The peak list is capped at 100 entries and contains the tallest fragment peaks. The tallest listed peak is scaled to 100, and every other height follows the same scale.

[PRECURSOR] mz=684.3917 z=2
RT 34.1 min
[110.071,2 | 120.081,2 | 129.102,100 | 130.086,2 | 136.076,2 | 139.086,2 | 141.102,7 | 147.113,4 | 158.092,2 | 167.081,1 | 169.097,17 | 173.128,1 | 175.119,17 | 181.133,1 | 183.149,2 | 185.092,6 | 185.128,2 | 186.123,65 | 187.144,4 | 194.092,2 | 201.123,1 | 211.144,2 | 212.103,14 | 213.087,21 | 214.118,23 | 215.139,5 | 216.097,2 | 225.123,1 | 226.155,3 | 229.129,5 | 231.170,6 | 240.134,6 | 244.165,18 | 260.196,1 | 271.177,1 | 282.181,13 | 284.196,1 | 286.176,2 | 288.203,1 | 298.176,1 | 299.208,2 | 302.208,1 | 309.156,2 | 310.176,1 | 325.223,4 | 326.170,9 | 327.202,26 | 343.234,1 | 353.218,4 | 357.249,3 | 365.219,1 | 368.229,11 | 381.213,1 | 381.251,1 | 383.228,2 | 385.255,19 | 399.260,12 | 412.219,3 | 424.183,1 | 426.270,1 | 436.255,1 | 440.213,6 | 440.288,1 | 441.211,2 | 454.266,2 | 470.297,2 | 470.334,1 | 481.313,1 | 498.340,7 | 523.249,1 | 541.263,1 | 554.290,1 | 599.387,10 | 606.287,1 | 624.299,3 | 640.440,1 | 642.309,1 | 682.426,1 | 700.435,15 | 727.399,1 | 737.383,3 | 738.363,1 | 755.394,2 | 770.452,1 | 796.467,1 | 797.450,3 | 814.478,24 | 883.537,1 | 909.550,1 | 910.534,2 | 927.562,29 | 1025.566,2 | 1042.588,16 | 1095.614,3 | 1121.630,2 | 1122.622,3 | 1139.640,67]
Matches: {"(carb)-GKPDLNTTLPIR": "99%"}
Mods: carbamylation on the N-terminus
Chemical formula: C59H102N18O19
Precursor mass error: +8.8 ppm
Intensity explained: 40%
Cleavages seen: 10 of 11
Protein: Methyl-CpG-binding domain protein 2 (MBD2, Q9UBB5)
Location: 235-246
Precursor neutral mass: 1366.769 Da
Residues whose order the peaks leave open: G1-K2
Peaks accounted for:
- 158.092: y1-NH3
- 175.119: y1
- 212.103: b2-NH3
- 229.129: b2
- 271.177: y2-NH3
- 288.203: y2
- 309.156: b3-NH3
- 326.170: int(PDL)
- 368.229: y3-NH3
- 385.255: y3
- 424.183: b4-NH3
- 440.213: int(PDLN)
- 441.211: b4
- 454.266: int(KPDL)
- 481.313: y4-NH3
- 498.340: y4
- 541.263: int(PDLNT)
- 554.290: b5
- 599.387: y5
- 642.309: int(PDLNTT)
- 682.426: y6-H2O
- 700.435: y6
- 796.467: y7-H2O
- 797.450: y7-NH3
- 814.478: y7
- 909.550: y8-H2O
- 910.534: y8-NH3
- 927.562: y8
- 1025.566: y9-NH3
- 1042.588: y9
- 1121.630: y10-H2O
- 1122.622: y10-NH3
- 1139.640: y10

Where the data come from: Sampled organism(s): Homo sapiens. Recorded for this sample: clinical group: histologically normal; time: adult; material: CD4+ T cells; extract: basic reversed-phase peptide fractionation; method: basic reversed-phase fractionation, LTQ Orbitrap Velos; fraction: 09. The digestion used trypsin. Precursors were fragmented using HCD.